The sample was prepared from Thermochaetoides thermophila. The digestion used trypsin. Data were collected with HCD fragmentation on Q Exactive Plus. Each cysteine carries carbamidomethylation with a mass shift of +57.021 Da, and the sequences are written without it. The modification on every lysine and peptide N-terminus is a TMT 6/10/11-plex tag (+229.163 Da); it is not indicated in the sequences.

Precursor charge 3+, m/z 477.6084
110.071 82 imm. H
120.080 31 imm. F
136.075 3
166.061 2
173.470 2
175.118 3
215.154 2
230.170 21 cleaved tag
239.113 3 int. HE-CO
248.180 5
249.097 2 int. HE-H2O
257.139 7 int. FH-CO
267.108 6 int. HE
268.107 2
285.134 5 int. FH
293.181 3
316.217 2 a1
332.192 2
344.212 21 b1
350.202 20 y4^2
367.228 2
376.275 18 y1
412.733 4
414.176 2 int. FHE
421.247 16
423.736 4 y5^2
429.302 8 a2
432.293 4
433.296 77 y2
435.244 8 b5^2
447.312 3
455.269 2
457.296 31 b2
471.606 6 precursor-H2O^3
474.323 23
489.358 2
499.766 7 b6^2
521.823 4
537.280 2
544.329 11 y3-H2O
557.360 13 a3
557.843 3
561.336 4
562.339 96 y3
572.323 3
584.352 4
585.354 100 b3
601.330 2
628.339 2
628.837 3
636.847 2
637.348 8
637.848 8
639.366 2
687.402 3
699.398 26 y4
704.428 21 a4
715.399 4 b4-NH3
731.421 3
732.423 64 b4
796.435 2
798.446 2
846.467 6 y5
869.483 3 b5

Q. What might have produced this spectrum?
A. NLQFHEGK, very strong, 99%

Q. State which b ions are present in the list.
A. b1, b2, b3, b4, b5 and b6.

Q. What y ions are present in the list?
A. y1, y2, y3, y4 and y5.